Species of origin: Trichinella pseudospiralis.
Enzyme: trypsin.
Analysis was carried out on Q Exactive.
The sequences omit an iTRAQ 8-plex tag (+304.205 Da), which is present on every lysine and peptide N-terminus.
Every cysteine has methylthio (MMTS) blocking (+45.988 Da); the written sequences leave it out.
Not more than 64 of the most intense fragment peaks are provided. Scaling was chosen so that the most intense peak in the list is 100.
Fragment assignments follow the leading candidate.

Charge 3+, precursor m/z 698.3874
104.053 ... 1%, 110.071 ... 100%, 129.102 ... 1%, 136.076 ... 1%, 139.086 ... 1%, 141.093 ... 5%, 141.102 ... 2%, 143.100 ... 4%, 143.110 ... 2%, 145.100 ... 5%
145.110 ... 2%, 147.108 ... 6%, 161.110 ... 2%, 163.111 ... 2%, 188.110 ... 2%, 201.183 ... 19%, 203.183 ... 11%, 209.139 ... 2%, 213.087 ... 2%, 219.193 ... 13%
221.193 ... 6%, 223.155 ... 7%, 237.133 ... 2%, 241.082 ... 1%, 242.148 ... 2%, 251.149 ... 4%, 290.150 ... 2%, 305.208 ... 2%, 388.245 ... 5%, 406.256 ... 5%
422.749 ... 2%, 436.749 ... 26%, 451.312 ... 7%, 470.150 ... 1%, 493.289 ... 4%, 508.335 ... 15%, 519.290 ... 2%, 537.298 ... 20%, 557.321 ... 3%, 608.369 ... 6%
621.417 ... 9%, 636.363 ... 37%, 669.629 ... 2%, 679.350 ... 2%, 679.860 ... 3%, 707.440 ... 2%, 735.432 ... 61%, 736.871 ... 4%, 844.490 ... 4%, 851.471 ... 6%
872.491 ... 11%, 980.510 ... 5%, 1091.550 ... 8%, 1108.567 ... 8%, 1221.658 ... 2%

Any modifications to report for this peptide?
No, nothing to report.

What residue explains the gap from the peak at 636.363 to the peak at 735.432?
Gap of 99.069 observed, consistent with residue mass 99.068 for valine (V).

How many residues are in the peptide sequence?
Its length is 13 residues.

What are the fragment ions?
Imm-M at 104.053, Imm-H at 110.071, VH-CO internal at 209.139, HI-CO internal at 223.155, VH internal at 237.133, IQ internal at 242.148, HI internal at 251.149, cleaved tag at 305.208, b1 at 406.256, b5++ at 436.749, y1 at 451.312, b6++ at 493.289, y2 at 508.335, b2-H2O at 519.290, b2 at 537.298, b7++ at 557.321, a3 at 608.369, y3 at 621.417, b3 at 636.363, b9++ at 679.350, y9++ at 679.860, a4 at 707.440, b4 at 735.432, b10++ at 736.871, a5 at 844.490, y5 at 851.471, b5 at 872.491, y6 at 980.510, y7-NH3 at 1091.550, y7 at 1108.567, y8 at 1221.658

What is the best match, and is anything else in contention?
* TMVVHIQEDDLGK (99%)

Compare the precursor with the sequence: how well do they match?
Theoretical m/z = 698.3889, thus error = -2.1 ppm.

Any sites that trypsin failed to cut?
None present.

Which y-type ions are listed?
y1, y2, y3, y5, y6, y7, y8 and y9.